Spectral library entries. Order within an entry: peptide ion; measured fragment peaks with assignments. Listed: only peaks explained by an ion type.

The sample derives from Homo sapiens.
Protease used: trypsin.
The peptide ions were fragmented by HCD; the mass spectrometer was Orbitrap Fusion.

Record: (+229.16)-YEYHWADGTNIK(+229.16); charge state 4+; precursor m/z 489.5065
376.275(100.0%)[y1] 230.169(42.5%)[intact tag] 159.091(39.0%)[immonium W] 685.337(31.6%)[b3] 822.396(26.2%)[b4]
411.701(17.5%)[b4^2+] 597.773(14.2%)[b7^2+] 522.274(13.9%)[b2] 540.262(10.4%)[b6^2+] 504.741(9.5%)[b5^2+]
136.075(8.8%)[immonium Y] 626.281(6.8%)[b8^2+] 794.402(6.7%)[a4] 586.375(6.4%)[y3-NH3] 393.234(4.3%)[b1]
667.800(3.8%)[b9-H2O^2+] 141.065(3.2%)[int GT-H2O] 657.336(2.8%)[a3] 258.124(2.5%)[int WA] 159.075(2.1%)[int GT]
359.251(2.1%)[y1-NH3] 494.277(2.0%)[a2] 603.403(1.9%)[y3]
Conf.: 0.99

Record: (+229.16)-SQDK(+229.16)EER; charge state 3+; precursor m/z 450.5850
175.118(100.0%)[y1] 230.169(94.9%)[intact tag] 304.160(54.4%)[y2] 523.797(44.0%)[b5^2+] 560.287(34.8%)[b3]
588.313(28.5%)[b6^2+] 395.732(26.6%)[y4^2+] 459.274(23.2%)[b4^2+] 158.092(22.0%)[y1-NH3] 445.259(14.6%)[b2]
517.274(7.5%)[y6^2+] 317.203(7.3%)[b1] 289.207(6.7%)[a1] 579.797(5.2%)[b6-NH3^2+] 444.581(4.7%)[precursor-H2O^3+]
888.459(4.6%)[y5-NH3]
Conf.: 0.98

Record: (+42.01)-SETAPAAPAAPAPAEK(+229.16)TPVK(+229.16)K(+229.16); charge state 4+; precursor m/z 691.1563
169.097(100.0%)[int AP] 342.129(86.1%)[b3-H2O] 240.134(78.9%)[int APA] 927.093(63.5%)[y11^2+] 843.049(51.2%)[y9^2+]
618.397(46.5%)[y11^3+] 230.170(41.9%)[intact tag] 141.102(41.0%)[int AP-CO] 413.166(29.8%)[b4-H2O] 562.368(28.6%)[y9^3+]
241.082(20.1%)[b2-H2O] 642.075(19.7%)[y12^3+] 698.109(18.5%)[y14^3+] 360.139(16.7%)[b3] 376.275(14.1%)[y1]
311.171(13.1%)[int APAA] 1046.660(13.1%)[y14^2+] 929.649(13.0%)[y4] 408.223(12.7%)[int PAAPA] 962.613(11.4%)[y12^2+]
878.571(10.9%)[y10^2+] 337.186(10.0%)[int PAAP] 998.126(9.1%)[y13^2+] 694.484(7.3%)[y6^2+] 259.092(6.8%)[b2]
479.259(6.1%)[int PAAPAA] 1030.701(6.0%)[y5] 586.054(5.5%)[y10^3+] 465.331(4.9%)[y4^2+] 332.145(4.9%)[a3]
431.178(4.8%)[b4] 266.150(4.5%)[int PAP]
Conf.: 0.99

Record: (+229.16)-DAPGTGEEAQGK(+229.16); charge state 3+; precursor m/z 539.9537
230.170(100.0%)[intact tag] 345.196(85.1%)[b1] 433.296(55.9%)[y2] 376.275(43.8%)[y1] 416.231(34.2%)[b2]
728.373(20.8%)[b6] 857.424(20.4%)[b7] 561.354(20.2%)[y3] 671.355(18.5%)[b5] 544.327(15.9%)[y3-NH3]
570.300(13.3%)[b4] 632.390(11.7%)[y4] 388.237(8.5%)[a2] 986.452(7.9%)[b8]
Conf.: 0.99

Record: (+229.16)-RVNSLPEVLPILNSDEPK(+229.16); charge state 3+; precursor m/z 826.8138
473.327(100.0%)[y2] 513.299(98.3%)[b7^2+] 562.833(58.2%)[b8^2+] 230.169(56.9%)[intact tag] 1025.591(54.2%)[b7]
183.149(48.3%)[int LP-CO] 619.376(47.1%)[b9^2+] 376.274(45.1%)[y1] 1209.749(41.8%)[a9] 211.143(33.8%)[int LP]
1124.658(33.6%)[b8] 1237.744(33.2%)[b9] 918.470(31.4%)[y6] 602.369(28.1%)[y3] 1031.553(24.7%)[y7]
1241.689(23.8%)[y9] 804.429(22.8%)[y5] 584.359(19.5%)[y3-H2O] 717.396(15.3%)[y4] 799.503(14.8%)[b5]
1096.666(14.1%)[a8] 667.901(12.5%)[b10^2+] 227.100(12.2%)[int PE] 782.469(12.0%)[b5-NH3] 997.597(10.9%)[a7]
771.502(9.3%)[a5] 669.385(8.1%)[b4-NH3] 324.227(7.9%)[int LPI] 901.449(7.7%)[y6-NH3] 326.170(7.6%)[int PEV]
1144.634(6.5%)[y8] 199.106(6.0%)[int PE-CO] 1014.533(5.2%)[y7-NH3]
Conf.: 0.99

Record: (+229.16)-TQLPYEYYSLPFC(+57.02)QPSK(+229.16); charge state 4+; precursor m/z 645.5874
560.360(100.0%)[y3] 136.075(86.1%)[immonium Y] 572.360(79.4%)[b3] 459.276(44.0%)[b2] 961.519(42.7%)[b6]
463.307(26.1%)[y2] 217.133(24.4%)[int PF-CO] 376.275(23.1%)[y1] 832.474(19.0%)[b5] 133.043(16.5%)[immonium C(cam)]
245.128(16.4%)[int PF] 390.166(16.3%)[int PYE] 230.170(15.9%)[intact tag] 544.366(15.1%)[a3] 405.159(14.2%)[int PFC(+57.02)]
671.392(13.9%)[y4-NH3] 120.081(12.8%)[immonium F] 1124.576(11.5%)[b7] 233.128(11.2%)[int PY-CO] 280.684(10.5%)[y3^2+]
396.156(9.5%)[int YYS-H2O] 848.447(8.4%)[y5] 289.096(8.4%)[int C(+57.02)Q] 1092.574(8.3%)[y7] 261.125(8.0%)[int PY]
331.218(7.5%)[b1] 533.215(6.9%)[int PFC(+57.02)Q] 1356.677(6.3%)[b9-H2O] 335.707(6.3%)[y4-H2O^2+] 688.414(6.3%)[y4]
546.792(5.9%)[y7^2+] 299.139(5.7%)[int YY-CO] 293.113(5.1%)[int YE] 670.409(4.7%)[y4-H2O] 308.106(4.4%)[int FC(+57.02)]
804.485(4.0%)[a5] 1374.682(4.0%)[b9] 542.346(3.7%)[y3-H2O] 327.133(3.6%)[int YY] 431.281(3.4%)[a2]
995.518(3.2%)[y6] 265.119(3.2%)[int YE-CO] 414.165(3.1%)[int YYS] 416.215(3.1%)[y5-NH3^2+] 538.276(3.1%)[y7-NH3^2+]
669.414(2.9%)[b4]
Conf.: 0.99